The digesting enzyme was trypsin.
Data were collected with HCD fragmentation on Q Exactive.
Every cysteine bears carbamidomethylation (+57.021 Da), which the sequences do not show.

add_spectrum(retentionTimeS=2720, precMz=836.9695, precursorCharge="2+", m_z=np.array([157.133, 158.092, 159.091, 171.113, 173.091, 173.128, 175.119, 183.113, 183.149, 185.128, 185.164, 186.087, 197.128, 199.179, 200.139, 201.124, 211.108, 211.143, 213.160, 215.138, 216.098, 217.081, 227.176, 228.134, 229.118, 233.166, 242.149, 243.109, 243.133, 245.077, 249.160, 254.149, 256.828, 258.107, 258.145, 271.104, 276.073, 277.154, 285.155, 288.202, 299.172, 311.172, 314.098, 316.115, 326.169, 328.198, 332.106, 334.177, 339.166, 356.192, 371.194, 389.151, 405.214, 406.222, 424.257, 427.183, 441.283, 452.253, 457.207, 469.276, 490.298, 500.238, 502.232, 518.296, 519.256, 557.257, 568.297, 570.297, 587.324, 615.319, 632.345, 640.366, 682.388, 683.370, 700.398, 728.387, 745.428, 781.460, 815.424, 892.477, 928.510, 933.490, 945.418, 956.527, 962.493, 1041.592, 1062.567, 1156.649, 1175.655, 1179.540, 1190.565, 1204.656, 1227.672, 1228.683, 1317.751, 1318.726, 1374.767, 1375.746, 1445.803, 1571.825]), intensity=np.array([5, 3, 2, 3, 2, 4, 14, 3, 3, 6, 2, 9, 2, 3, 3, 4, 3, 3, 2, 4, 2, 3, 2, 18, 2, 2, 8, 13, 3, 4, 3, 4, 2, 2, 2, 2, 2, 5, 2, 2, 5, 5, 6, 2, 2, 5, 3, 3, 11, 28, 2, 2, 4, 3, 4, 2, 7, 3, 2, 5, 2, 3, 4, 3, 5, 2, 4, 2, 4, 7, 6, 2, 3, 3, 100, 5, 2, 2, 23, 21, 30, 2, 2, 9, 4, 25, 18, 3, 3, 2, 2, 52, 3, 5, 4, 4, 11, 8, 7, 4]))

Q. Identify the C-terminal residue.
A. Arginine, R.

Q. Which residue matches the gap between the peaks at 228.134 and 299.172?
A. The peaks are 71.038 apart, matching alanine (A) with residue mass 71.037.

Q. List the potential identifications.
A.
#1 INAGIYLLDPSILDR [0.99]

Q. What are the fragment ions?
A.
y1-NH3	158.092
int(GI)	171.113
int(SI-CO)	173.128
y1	175.119
int(SI-H2O)	183.113
int(NA)	186.087
int(LL-CO)	199.179
a2	200.139
int(SI)	201.124
b2-NH3	211.108
int(LL)	227.176
b2	228.134
int(LD)	229.118
int(AGI)	242.149
int(NAG)	243.109
int(IY-CO)	249.160
int(IY)	277.154
b3	299.172
int(LDP)	326.169
a4	328.198
int(GIY)	334.177
b4-NH3	339.166
b4	356.192
int(AGIY)	405.214
a5	441.283
b5-NH3	452.253
b5	469.276
b6-NH3	615.319
b6	632.345
y6-H2O	682.388
y6-NH3	683.370
y6	700.398
b7	745.428
y7	815.424
y8	928.510
y9	1041.592
y10	1204.656
y11	1317.751
y12	1374.767
y13	1445.803

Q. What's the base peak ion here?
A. The identity of the m/z 700.398 peak is y6: the last 6 residues (PSILDR), charge 1+.

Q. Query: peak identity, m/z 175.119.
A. The peak at m/z 175.119 is the ion y1, which here means the last residue (R), charge 1+.

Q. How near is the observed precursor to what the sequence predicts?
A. The calculated m/z equals 836.9671; accordingly, the error equals +2.9 ppm.

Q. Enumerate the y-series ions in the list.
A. y1, y6, y7, y8, y9, y10, y11, y12 and y13.